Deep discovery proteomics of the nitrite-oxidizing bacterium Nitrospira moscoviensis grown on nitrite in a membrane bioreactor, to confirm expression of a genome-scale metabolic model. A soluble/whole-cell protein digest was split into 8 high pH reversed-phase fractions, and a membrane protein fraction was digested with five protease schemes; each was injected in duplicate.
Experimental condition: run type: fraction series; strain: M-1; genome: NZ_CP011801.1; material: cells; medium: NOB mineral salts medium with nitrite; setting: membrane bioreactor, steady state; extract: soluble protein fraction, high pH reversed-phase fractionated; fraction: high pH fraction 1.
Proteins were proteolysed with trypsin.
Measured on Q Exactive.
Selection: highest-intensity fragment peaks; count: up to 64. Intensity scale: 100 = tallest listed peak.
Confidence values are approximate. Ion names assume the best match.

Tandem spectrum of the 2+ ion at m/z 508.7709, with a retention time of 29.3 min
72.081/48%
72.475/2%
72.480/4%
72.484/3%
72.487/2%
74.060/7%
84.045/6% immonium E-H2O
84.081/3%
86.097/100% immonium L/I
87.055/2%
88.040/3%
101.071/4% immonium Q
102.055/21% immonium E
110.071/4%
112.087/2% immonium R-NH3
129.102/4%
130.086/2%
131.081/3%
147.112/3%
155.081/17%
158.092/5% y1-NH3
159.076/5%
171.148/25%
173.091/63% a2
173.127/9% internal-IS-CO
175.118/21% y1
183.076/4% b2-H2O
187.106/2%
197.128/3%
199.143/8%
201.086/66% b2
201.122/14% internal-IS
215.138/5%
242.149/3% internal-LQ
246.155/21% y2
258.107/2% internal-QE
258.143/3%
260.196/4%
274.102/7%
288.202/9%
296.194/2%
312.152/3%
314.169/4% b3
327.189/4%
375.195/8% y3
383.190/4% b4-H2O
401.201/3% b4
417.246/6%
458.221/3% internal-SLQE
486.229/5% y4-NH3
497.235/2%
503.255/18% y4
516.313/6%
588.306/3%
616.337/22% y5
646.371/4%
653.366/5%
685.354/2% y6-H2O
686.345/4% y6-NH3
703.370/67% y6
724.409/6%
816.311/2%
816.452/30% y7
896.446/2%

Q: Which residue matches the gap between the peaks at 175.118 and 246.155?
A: The residue mass of alanine (A) is 71.037, which matches the gap of 71.037.

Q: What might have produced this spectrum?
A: AEISLQEAR
Certainty: firm, 99%
Close rivals: none close
Likely co-fragmented peptide: VVEADNGDAHVELR (3+), giving 199.143 [b2], 288.202 [y2], 417.246 [y3], 516.313 [y4], 653.366 [y5], 724.409 [y6]